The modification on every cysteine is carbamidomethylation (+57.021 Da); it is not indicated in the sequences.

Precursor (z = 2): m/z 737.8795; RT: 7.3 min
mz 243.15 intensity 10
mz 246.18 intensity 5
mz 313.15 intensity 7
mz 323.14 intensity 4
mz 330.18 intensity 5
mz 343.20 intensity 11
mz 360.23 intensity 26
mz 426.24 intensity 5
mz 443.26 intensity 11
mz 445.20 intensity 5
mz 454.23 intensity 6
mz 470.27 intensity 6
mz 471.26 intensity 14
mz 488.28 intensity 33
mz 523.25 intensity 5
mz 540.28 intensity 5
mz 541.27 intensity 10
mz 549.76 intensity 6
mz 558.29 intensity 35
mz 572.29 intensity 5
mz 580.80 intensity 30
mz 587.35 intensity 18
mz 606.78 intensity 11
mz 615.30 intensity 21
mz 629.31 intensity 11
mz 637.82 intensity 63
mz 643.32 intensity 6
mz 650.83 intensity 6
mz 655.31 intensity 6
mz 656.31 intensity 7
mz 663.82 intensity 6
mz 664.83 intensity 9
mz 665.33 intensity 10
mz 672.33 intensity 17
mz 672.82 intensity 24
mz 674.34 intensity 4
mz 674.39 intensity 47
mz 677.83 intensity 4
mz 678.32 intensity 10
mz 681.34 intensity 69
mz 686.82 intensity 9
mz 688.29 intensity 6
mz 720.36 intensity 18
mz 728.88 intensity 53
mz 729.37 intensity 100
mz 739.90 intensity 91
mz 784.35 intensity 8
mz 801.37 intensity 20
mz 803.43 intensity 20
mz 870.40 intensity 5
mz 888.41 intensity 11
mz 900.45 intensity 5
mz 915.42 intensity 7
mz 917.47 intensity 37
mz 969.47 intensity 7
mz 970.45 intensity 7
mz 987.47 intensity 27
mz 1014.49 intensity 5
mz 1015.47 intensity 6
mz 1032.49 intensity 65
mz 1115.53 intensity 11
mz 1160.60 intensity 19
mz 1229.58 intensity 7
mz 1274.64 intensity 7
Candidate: LSNKDNETPQ(deam)SIK (confidence 0.90)
Modifications: deamidation on Q10 | Elemental formula: C61H103N17O25 | Monoisotopic mass: 1473.7311 Da | Mass error: +9.0 ppm | Intensity explained: 63% | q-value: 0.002
Assigned peaks:
* 243.15 = int(NK)
* 426.24 = b4-NH3+
* 443.26 = b4+
* 540.28 = b5-H2O+
* 541.27 = b5-NH3+
* 558.29 = b5+
* 572.29 = y10-NH3++
* 580.80 = y10++
* 629.31 = y11-NH3++
* 637.82 = y11++
* 655.31 = b6-NH3+
* 656.31 = b12-NH3++
* 664.83 = b12++
* 665.33 = b12++ isotope
* 672.33 = b6+
* 672.82 = y12-NH3++
* 674.39 = y6+
* 681.34 = y12++
* 728.88 = p-H2O++
* 729.37 = p-NH3++
* 784.35 = b7-NH3+
* 801.37 = b7+
* 803.43 = y7+
* 900.45 = y8-NH3+
* 917.47 = y8+
* 1014.49 = y9-H2O+
* 1015.47 = y9-NH3+
* 1032.49 = y9+
* 1160.60 = y10+
* 1274.64 = y11+

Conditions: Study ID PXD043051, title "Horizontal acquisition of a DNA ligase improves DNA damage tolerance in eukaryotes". The analysed material came from Adineta vaga. Peptides were produced with trypsin as the protease. Data were collected on timsTOF Pro.